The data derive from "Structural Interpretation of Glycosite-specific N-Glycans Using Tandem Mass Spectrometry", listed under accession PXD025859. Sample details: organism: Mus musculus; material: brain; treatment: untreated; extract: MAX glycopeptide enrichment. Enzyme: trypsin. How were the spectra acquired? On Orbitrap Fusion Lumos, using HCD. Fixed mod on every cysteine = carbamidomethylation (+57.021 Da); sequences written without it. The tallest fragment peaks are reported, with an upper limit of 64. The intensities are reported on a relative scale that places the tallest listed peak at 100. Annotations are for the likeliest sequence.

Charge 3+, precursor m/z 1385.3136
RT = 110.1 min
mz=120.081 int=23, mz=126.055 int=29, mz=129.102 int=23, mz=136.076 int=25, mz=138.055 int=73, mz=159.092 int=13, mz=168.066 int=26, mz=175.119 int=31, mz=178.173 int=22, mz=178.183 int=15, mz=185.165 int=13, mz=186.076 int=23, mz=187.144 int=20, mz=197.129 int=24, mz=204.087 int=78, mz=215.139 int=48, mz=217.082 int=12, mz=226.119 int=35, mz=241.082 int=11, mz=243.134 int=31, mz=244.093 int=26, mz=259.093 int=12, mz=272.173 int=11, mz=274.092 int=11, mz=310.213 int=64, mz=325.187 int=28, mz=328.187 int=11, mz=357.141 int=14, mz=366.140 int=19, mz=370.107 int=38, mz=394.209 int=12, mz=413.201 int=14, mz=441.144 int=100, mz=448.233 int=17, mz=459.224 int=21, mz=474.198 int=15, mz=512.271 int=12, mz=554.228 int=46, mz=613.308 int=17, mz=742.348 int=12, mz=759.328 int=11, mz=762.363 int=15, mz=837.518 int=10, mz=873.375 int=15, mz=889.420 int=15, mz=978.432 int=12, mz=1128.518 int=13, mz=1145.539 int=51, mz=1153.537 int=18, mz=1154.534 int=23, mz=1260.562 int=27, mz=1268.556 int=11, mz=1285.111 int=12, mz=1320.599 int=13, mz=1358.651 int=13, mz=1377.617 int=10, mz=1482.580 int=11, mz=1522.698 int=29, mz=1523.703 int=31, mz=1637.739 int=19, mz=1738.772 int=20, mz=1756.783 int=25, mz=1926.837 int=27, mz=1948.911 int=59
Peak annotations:
imm. F	120.081
imm. Y	136.076
imm. W	159.092
y1	175.119
a2	187.144
b2-18	197.129
b2	215.139
internal GDA	244.093
b3-18	310.213
internal IVD	328.187
internal VDTP	413.201
internal PGFGD	474.198
y4	613.308
y5	742.348
y6	889.420
y8-17	1128.518
y8	1145.539
y9	1260.562
y21^2+	1377.617
y11	1522.698
y11 M+1	1523.703
y12	1637.739
y13	1738.772
y15	1948.911
Assignment: LTIVDTPGFGDAVNN(deam)SECWKPITDYVDQQFEQYFR, 0.60; alternatively LTIVDTPGFGDAVN(deam)NSECWKPITDYVDQQFEQYFR, 0.10